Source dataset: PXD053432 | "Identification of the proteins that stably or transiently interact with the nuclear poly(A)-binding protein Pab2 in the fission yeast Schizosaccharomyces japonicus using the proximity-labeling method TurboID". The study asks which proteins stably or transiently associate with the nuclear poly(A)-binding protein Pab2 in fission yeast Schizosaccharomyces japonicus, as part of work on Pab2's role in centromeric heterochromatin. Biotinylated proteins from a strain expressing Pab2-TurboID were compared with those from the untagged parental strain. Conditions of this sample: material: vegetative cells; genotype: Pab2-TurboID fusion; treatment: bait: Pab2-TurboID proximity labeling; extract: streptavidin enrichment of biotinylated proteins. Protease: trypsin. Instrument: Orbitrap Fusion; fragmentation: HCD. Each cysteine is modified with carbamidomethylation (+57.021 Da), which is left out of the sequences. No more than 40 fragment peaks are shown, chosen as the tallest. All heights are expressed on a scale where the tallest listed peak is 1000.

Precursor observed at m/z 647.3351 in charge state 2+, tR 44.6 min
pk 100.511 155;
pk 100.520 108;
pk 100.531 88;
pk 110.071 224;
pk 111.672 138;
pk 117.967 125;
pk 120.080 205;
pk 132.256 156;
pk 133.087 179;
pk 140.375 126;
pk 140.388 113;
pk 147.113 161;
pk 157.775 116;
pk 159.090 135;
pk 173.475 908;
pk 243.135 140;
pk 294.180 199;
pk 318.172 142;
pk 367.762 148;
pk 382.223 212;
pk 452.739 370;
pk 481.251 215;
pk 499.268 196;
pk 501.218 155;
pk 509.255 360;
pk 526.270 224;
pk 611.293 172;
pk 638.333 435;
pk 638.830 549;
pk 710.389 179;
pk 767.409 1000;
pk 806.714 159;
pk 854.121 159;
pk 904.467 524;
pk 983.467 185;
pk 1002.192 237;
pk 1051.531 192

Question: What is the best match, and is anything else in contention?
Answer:
#1 ELFHGPTFAFK - 0.99

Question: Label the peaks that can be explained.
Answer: [(767.41, "y(7)+"), (638.83, "precursor-NH3++"), (904.47, "y(8)+"), (638.33, "precursor-H2O++"), (452.74, "y(8)++"), (509.26, "b(4)-H2O+"), (110.07, "immonium H"), (526.27, "y(9)++"), (120.08, "immonium F"), (294.18, "y(2)+"), (1051.53, "y(9)+"), (710.39, "y(6)+"), (147.11, "y(1)+"), (243.14, "b(2)+")]